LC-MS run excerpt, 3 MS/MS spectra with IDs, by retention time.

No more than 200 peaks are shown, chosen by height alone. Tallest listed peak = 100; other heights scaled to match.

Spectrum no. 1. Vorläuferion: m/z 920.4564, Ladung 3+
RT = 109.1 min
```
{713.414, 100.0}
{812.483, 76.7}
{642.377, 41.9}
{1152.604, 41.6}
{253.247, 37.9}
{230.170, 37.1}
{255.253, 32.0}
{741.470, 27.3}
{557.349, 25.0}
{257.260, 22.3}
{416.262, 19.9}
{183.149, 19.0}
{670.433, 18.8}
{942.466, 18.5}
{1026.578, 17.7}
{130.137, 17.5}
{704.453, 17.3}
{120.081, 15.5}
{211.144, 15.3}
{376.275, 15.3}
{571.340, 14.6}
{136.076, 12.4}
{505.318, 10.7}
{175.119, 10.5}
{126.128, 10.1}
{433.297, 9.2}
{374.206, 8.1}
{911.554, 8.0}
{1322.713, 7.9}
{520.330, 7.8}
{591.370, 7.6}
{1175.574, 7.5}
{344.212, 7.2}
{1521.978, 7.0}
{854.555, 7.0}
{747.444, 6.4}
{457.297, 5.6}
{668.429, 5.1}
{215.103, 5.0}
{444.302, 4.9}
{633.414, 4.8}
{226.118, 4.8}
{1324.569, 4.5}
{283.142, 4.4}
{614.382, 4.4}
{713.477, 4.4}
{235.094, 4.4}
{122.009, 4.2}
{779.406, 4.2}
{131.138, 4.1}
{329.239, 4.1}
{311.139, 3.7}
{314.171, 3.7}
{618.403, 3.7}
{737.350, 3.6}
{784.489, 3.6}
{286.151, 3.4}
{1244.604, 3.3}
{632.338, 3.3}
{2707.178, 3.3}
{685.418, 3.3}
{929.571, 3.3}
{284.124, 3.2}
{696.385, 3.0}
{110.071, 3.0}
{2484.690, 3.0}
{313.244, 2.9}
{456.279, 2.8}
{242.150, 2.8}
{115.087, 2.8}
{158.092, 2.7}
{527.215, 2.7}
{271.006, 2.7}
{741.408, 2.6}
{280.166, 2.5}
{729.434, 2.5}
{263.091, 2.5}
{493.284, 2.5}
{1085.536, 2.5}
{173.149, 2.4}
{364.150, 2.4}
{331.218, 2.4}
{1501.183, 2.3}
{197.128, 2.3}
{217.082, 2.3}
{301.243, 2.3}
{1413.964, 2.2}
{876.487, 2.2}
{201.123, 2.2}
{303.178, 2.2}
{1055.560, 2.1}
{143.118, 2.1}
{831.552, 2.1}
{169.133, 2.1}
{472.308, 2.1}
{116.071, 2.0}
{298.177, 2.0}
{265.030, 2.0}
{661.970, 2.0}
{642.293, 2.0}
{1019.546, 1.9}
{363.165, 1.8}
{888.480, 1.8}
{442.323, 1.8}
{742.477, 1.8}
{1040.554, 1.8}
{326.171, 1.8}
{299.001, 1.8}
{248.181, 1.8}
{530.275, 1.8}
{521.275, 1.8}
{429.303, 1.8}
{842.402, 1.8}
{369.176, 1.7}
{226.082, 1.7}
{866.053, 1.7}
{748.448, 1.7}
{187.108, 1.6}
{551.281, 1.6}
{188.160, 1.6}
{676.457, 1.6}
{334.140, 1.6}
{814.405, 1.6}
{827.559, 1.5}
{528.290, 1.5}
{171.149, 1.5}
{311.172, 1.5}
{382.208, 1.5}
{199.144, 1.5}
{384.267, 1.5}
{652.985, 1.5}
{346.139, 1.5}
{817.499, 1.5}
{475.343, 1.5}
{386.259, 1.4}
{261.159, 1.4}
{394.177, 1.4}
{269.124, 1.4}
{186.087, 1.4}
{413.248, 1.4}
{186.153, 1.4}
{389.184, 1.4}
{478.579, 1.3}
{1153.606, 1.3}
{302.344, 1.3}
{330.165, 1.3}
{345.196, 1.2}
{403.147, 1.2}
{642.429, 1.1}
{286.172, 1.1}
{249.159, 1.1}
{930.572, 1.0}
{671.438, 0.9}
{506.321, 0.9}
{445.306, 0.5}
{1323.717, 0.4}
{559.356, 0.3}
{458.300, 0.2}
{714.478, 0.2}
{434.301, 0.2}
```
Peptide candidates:
1. [+229.1629]-NLNAAVVDC[+45.9877]C[+45.9877]IGIPIYFTDLQR - fairly high, 90%
What each peak is: 120.081 [immonium F]; 126.128 [tag reporter]; 130.137 [tag reporter]; 131.138 [tag reporter]; 136.076 [immonium Y]; 158.092 [y1-NH3+]; 171.149 [int VV-CO]; 175.119 [y1+]; 183.149 [int IP-CO]; 186.087 [int NA]; 187.108 [int VD-CO]; 199.144 [int VV]; 211.144 [int IP]; 215.103 [int VD]; 217.082 [int TD]; 230.170 [whole tag]; 235.094 [int C[+45.9877]I-CO]; 242.150 [int LQ]; 263.091 [int C[+45.9877]I]; 265.030 [int DC[+45.9877]]; 271.006 [int C[+45.9877]C[+45.9877]-CO]; 283.142 [int YF-CO]; 286.151 [y2-NH3+]; 299.001 [int C[+45.9877]C[+45.9877]]; 303.178 [y2+]; 311.139 [int YF]; 314.171 [int VVD]; 330.165 [int TDL]; 344.212 [b1+]; 346.139 [int FTD-H2O]; 364.150 [int FTD]; 374.206 [int PIY]; 416.262 [y3+]; 429.303 [a2+]; 457.297 [b2+]; 458.300 [b2+ M+1]; 521.275 [int PIYF]; 527.215 [int YFTD]; 571.340 [b3+]; 614.382 [a4+]; 632.338 [y5+]; 642.377 [b4+]; 685.418 [a5+]; 696.385 [b5-NH3+]; 713.414 [b5+]; 737.350 [int PIYFTD]; 779.406 [y6+]; 784.489 [a6+]; 812.483 [b6+]; 911.554 [b7+]; 942.466 [y7+]; 1026.578 [b8+]; 1055.560 [y8+]; 1152.604 [y9+]; 1153.606 [y9+ M+1]; 1175.574 [b9+]; 1322.713 [y11+]; 1323.717 [y11+ M+1]; 1324.569 [b10+]

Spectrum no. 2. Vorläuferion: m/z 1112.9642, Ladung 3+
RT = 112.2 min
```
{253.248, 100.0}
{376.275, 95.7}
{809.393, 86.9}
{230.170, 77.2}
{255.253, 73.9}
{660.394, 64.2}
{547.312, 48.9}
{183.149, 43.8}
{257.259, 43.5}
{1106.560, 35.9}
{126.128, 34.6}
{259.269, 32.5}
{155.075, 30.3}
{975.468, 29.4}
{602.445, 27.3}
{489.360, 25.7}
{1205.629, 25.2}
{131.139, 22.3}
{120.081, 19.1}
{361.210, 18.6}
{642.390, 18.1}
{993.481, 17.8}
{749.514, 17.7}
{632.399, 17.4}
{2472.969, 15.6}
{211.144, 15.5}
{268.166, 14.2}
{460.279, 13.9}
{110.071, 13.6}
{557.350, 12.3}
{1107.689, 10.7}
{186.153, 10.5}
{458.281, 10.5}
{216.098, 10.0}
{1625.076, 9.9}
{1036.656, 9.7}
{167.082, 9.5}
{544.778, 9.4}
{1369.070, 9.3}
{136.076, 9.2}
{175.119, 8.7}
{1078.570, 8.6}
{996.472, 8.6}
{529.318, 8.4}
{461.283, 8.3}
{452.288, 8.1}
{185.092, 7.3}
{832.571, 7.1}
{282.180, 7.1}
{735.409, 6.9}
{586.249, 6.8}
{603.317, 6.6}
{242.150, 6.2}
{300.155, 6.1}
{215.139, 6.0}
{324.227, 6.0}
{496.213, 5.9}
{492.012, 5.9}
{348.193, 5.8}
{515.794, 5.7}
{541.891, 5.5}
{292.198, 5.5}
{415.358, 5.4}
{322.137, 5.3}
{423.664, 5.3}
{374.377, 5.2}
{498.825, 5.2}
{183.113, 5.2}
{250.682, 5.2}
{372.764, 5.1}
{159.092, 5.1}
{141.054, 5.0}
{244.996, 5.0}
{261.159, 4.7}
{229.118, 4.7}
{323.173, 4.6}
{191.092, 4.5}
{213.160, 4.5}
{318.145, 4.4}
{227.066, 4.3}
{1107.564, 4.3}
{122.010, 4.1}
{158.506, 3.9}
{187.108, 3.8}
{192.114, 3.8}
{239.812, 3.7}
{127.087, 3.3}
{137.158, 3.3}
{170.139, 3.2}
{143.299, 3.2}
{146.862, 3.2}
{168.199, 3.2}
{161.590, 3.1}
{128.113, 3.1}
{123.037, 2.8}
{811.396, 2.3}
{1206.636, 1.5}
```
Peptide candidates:
1. [+229.1629]-MVSIC[+45.9877]PSLVLGPILQSTTNASSLFLIK[+229.1629] - fairly high, 90%
What each peak is: 120.081 [immonium F]; 126.128 [tag reporter]; 131.139 [tag reporter]; 167.082 [int PS-H2O]; 183.149 [int PI-CO]; 185.092 [int PS]; 187.108 [int VS]; 211.144 [int PI]; 213.160 [int LV]; 216.098 [int QS]; 230.170 [whole tag]; 242.150 [int LQ]; 261.159 [int LF]; 268.166 [int LGP]; 324.227 [int PIL]; 348.193 [int SLF]; 361.210 [b1+]; 376.275 [y1+]; 452.288 [int PILQ]; 460.279 [b2+]; 461.283 [b2+ M+1]; 489.360 [y2+]; 547.312 [b3+]; 602.445 [y3+]; 632.399 [a4+]; 642.390 [b4-H2O+]; 660.394 [b4+]; 749.514 [y4+]; 809.393 [b5+]; 975.468 [b7-H2O+]; 993.481 [b7+]; 1036.656 [y7+]; 1078.570 [a8+]; 1106.560 [b8+]; 1107.564 [b8+ M+1]; 1107.689 [y8+]; 1205.629 [b9+]; 1206.636 [b9+ M+1]

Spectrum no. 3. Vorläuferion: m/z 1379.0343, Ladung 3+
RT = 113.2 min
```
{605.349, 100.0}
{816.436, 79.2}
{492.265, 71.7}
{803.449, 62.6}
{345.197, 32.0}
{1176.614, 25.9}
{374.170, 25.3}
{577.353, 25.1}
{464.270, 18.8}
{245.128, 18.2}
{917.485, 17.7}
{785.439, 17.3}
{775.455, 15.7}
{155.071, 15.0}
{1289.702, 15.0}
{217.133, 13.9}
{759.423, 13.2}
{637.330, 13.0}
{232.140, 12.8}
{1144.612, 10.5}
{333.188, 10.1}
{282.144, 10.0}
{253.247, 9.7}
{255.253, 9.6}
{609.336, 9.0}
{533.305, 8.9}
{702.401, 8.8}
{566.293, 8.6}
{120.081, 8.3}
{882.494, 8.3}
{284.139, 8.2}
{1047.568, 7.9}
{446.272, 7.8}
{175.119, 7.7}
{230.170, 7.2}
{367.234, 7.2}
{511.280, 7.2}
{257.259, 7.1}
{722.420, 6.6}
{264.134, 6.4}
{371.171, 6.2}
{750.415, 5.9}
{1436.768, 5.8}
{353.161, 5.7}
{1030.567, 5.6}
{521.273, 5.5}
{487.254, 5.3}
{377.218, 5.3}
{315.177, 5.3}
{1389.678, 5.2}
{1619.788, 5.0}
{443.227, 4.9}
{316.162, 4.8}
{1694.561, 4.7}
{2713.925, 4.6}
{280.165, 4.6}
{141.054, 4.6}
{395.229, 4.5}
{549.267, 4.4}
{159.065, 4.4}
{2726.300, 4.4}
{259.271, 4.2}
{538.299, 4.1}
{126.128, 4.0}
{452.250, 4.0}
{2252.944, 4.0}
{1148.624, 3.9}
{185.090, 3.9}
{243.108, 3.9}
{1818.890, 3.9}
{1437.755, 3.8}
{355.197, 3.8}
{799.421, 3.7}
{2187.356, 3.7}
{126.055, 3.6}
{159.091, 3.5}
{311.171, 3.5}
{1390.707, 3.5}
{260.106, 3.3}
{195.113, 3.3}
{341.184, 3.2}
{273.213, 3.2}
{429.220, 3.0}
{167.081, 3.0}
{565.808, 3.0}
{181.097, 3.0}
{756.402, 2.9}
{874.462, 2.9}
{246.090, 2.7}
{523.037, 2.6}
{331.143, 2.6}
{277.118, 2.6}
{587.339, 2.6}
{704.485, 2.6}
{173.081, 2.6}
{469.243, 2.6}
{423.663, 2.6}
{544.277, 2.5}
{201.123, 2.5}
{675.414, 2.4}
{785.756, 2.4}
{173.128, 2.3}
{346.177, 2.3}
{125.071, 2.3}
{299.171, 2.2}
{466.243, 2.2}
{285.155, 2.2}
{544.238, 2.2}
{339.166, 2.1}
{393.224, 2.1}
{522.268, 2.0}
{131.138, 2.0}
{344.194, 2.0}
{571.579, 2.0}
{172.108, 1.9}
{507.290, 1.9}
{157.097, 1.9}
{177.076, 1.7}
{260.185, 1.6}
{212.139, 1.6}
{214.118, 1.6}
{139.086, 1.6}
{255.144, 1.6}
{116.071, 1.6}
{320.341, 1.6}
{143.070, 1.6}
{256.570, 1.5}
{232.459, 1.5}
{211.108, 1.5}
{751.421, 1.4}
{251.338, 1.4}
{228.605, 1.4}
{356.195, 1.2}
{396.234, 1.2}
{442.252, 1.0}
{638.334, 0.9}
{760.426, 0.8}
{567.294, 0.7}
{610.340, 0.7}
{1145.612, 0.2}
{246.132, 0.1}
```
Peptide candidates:
1. [TMT6plex]-DFLPTPFELFPPSLGNALMQATENMNLTPWSLTGR - high, 99%
What each peak is: 120.081 [immonium F]; 126.128 [tag reporter]; 131.138 [tag reporter]; 157.097 [int PS-CO]; 159.091 [immonium W]; 167.081 [int PS-H2O]; 173.128 [int SL-CO]; 175.119 [y1+]; 185.090 [int PS]; 195.113 [int PP]; 201.123 [int SL]; 217.133 [int PF-CO]; 230.170 [whole tag]; 232.140 [y2+]; 243.108 [int GNA]; 245.128 [int PF]; 246.090 [int NM]; 246.132 [int PF M+1]; 260.106 [int MQ]; 264.134 [int PPS-H2O]; 277.118 [int FE]; 282.144 [int PPS]; 284.139 [int PW]; 285.155 [int LGN]; 299.171 [int NAL]; 315.177 [y3-H2O+]; 316.162 [y3-NH3+]; 331.143 [int MQA]; 333.188 [y3+]; 345.197 [b1+]; 346.177 [int TPF]; 353.161 [int PWS-H2O]; 355.197 [int PSLG]; 356.195 [int LGNA]; 371.171 [int PWS]; 374.170 [int PFE]; 395.229 [int PPSL]; 396.234 [int PPSL M+1]; 443.227 [int PTPF]; 446.272 [y4+]; 452.250 [int PPSLG]; 464.270 [a2+]; 469.243 [int PSLGN]; 487.254 [int PFEL]; 492.265 [b2+]; 533.305 [y5+]; 566.293 [int PPSLGN]; 567.294 [int PPSLGN M+1]; 577.353 [a3+]; 587.339 [b3-H2O+]; 605.349 [b3+]; 702.401 [b4+]; 775.455 [a5+]; 785.439 [b5-H2O+]; 803.449 [b5+]; 816.436 [y7+]; 882.494 [b6-H2O+]; 917.485 [y8+]; 1030.567 [y9+]; 1047.568 [b7+]; 1144.612 [y10+]; 1145.612 [y10+ M+1]; 1148.624 [a8+]; 1176.614 [b8+]; 1289.702 [b9+]; 1436.768 [b10+]; 1619.788 [y14+]; 1818.890 [y16+]

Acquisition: The sample was sourced from Lathyrus oleraceus subsp. oleraceus. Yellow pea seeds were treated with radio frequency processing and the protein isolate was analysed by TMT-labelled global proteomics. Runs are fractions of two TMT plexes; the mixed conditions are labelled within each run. Protease used: trypsin. Acquisition was done on Q Exactive.